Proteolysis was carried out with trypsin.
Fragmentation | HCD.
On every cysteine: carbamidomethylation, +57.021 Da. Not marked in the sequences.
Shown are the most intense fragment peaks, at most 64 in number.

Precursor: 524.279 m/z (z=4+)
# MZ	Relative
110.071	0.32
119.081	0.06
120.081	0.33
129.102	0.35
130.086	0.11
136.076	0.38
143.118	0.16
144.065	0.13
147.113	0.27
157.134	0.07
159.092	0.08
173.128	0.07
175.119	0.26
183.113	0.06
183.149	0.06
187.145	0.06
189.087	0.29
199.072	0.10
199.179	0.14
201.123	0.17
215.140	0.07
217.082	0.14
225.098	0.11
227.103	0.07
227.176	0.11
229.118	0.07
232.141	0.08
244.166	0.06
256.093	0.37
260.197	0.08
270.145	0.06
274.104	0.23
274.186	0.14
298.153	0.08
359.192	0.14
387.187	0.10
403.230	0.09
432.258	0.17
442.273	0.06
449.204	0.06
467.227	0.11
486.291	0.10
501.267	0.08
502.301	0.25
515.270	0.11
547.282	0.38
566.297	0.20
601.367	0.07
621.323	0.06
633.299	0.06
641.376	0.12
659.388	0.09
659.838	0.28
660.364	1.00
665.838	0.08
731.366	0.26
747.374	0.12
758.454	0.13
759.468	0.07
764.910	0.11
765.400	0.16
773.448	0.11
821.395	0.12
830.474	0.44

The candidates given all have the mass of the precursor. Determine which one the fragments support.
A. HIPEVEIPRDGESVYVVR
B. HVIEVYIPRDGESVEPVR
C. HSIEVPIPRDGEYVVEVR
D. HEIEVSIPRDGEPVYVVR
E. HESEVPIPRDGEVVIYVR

Option C. Series b and y, matched ions: 2 for A, 2 for B, 12 for C, 2 for D and 2 for E.

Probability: 0.99
Marked peaks:
110.071 → H immonium
136.076 → Y immonium
175.119 → y1
225.098 → b2
274.186 → y2
403.230 → y3
449.204 → int GEYV
467.227 → b4
502.301 → y4
566.297 → b5
601.367 → y5
659.838 → y11^2
665.838 → b12^2
747.374 → b13^2
764.910 → y13^2